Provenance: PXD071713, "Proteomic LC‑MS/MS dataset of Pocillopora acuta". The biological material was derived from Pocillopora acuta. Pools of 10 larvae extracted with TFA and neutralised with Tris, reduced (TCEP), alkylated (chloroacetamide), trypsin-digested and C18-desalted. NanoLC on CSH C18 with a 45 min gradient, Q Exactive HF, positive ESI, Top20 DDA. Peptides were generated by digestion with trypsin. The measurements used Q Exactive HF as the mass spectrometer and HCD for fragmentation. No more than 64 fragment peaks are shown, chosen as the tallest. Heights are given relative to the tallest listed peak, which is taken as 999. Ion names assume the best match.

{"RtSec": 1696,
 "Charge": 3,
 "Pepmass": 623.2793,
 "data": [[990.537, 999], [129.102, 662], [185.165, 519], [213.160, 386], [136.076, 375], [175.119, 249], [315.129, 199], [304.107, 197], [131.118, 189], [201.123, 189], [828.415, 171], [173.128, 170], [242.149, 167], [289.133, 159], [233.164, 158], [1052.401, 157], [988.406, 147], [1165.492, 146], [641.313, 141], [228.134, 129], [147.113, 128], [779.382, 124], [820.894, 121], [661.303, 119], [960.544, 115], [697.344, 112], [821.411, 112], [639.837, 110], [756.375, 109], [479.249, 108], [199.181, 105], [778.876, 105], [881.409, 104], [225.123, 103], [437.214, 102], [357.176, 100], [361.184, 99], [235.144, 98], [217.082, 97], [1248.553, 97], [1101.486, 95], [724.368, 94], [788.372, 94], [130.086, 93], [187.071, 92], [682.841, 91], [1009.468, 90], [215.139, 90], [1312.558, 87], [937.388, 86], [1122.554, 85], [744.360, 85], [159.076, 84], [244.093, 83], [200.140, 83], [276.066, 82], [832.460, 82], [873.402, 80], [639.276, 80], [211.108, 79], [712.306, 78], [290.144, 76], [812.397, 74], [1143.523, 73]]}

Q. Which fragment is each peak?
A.
175.119,y1
225.123,b2-NH3
242.149,b2
290.144,y2
357.176,b3
437.214,y3
661.303,y5
712.306,y11-NH3++
937.388,y7
988.406,y8-CH4SO
1052.401,y8
1101.486,y9-CH4SO
1143.523,b10-CH4SO
1165.492,y9
1248.553,y10-CH4SO
1312.558,y10

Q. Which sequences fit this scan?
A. LQDAQFLDEM[+15.9949]SHFDR
Match probability: 0.99
Alternative assignments: none in contention

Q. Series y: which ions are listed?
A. y1, y2, y3, y5, y7, y8, y9 and y10.

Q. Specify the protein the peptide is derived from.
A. Catalase (pdam_00001882, A0A3M6TQ00, Pocillopora damicornis), residues 72 to 86; number of other genes with the same peptide: 1.

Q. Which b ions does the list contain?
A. b2 and b3.